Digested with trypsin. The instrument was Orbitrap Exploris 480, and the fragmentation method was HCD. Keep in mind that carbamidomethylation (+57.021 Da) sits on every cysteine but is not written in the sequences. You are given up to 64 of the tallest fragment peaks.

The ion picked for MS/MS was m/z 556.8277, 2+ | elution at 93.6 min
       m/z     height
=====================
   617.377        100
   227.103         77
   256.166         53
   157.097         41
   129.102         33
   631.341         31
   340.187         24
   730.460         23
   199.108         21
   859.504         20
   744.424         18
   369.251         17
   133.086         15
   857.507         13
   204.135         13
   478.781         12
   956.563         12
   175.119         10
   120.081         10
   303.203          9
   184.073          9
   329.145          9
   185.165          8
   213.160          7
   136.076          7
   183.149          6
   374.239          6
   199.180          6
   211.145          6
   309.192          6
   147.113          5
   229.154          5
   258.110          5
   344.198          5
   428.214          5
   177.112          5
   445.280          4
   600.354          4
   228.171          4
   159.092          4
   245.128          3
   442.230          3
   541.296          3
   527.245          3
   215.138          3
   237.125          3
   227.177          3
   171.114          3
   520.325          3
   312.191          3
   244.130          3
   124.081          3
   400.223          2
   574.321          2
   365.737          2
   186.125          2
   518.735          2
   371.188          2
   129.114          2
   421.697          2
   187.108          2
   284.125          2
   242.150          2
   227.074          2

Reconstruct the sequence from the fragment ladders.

Taking the precursor at m/z 556.8277 with its charge of 2+, we get a neutral mass of 1111.641 Da.

From a start of water plus a proton (19.018), the y ions read from the C-terminal end:
y1 175.119: +156.101 = R
y? 520.325: +345.206 = an open gap
y? 617.377: +97.052 = P
y? 730.460: +113.083 = L/I
y? 859.504: +129.044 = E
y? 956.563: +97.059 = P
From the last y ion to the whole peptide (MH+): 156.09 = possibly R, or G + V (order not shown)

Putting the steps together: <156.09>PELP<345.206>R. This is not a full sequence. Any L could be I.

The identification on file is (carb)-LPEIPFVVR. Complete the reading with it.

(carb)-L weighs 156.090, for the gap of 156.09.
FVV weighs 345.205, for the gap of 345.206.
The whole peptide comes to 1111.639 Da, against 1111.641 measured.

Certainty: 90%
Peak identities: imm. F 120.081, a1 129.102, imm. R 129.114, b1 157.097, y1 175.119, y5(2+) 309.192, int PEI 340.187, int PFV 344.198, y6(2+) 365.737, y8(2+) 478.781, y4 520.325, y5-NH3 600.354, y5 617.377, y6 730.460, y7 859.504, y8 956.563